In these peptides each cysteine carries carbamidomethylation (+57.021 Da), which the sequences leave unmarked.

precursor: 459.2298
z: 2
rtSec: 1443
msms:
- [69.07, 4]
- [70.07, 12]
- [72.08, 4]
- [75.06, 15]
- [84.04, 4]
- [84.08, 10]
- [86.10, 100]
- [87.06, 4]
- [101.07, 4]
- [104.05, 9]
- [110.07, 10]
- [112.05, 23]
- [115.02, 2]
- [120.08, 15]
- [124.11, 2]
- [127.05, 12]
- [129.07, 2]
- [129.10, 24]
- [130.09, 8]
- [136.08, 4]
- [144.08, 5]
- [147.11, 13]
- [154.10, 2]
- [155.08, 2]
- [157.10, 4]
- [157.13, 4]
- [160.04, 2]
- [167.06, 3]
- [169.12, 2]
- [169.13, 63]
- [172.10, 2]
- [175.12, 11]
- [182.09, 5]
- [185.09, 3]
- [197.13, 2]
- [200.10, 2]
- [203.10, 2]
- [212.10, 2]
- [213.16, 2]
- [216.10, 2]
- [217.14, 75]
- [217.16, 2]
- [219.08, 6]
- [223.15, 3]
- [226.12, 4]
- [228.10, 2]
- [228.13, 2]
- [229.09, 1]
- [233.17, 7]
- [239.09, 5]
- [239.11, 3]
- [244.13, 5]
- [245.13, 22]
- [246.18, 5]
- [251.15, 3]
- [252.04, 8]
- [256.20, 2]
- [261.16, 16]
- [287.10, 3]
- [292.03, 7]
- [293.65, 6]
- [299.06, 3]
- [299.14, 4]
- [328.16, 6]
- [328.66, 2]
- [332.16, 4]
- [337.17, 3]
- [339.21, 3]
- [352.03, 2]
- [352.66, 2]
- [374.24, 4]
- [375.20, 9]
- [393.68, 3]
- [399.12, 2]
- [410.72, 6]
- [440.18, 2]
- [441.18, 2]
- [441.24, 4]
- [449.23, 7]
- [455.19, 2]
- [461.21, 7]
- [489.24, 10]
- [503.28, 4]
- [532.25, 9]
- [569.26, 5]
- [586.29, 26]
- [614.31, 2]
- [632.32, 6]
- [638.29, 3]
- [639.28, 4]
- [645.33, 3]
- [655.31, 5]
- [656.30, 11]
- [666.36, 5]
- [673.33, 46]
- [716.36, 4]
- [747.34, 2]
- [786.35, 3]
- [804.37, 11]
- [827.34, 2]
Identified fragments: y1 +K 147.11 | y2 +N 261.16 | y3 +N 375.20 | y4 +N 489.24 | y5 +P 586.29 | y5^2+ 293.65 | y6 +S 673.33 | y6^2+ 337.17 | y7 +M 804.37 | b2 +IM 245.13 | b3 +S 332.16 | y1-18 129.10 | y1-17 130.09 | y2-17 244.13 | y5-17 569.26 | y6-18 655.31 | y6-17 656.30 | y6-18^2+ 328.16 | y7-18^2+ 393.68 | a2 217.14 | int SP-28 157.10 | int SP 185.09 | int PN 212.10 | int MS 219.08 | int NN 229.09 | Imm-P 70.07 | Imm-K-17 84.08 | Imm-L/I 86.10 | Imm-N 87.06 | Imm-M 104.05
Candidate sequences:
1) IMSPNNNK | 0.99
Modifications: none | Elemental formula: C37H64N12O13S | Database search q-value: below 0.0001 | Source protein: Tyrosine-protein kinase BAZ1B (Baz1b, Q9Z277) | Position in protein: 372-379 | Taxon: Mus musculus | Stretches of unproven order: none

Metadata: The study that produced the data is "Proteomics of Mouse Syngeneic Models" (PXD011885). The sample under study is from Mus musculus. Recorded for this sample: strain: EMT6; tumor type: breast cancer; extract: membrane-enriched fraction. Enzyme used for proteolysis: trypsin. Spectra from Q Exactive, fragmentation method HCD.